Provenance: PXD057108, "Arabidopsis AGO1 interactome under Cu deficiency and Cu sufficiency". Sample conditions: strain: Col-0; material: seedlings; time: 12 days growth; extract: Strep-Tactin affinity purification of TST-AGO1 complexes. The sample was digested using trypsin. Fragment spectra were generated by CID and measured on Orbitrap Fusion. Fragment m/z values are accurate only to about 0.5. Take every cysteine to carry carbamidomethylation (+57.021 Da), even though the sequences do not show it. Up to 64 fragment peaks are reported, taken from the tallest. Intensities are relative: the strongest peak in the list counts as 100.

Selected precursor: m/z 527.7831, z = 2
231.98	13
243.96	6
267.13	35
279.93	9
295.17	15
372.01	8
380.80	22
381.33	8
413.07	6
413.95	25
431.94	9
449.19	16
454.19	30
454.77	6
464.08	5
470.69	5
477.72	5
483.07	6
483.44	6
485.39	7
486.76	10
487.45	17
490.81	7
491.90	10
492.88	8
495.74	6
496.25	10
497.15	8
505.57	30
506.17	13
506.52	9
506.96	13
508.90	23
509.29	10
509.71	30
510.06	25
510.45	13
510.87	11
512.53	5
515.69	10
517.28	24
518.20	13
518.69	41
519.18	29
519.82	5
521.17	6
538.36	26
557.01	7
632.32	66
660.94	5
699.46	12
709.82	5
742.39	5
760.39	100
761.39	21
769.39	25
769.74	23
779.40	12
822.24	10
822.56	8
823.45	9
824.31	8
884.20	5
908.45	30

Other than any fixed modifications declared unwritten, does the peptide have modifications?
No modification to report.

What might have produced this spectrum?
FFKDQLEK (0.99)

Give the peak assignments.
517.28 y4+ | 632.32 y5+ | 760.39 y6+ | 380.80 y6++ | 454.19 y7++ | 295.17 b2+ | 538.36 b4+ | 779.40 b6+ | 908.45 b7+ | 742.39 y6-H2O+ | 521.17 b4-NH3+ | 267.13 a2+ | 518.69 prec-H2O++

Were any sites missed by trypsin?
The chain stayed uncut after K3, which makes 1.

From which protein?
UDP-glucosyl transferase 73B2 (UGT73B2, Q94C57), residues 113 to 120 (not unique: other genes encoding it, 9).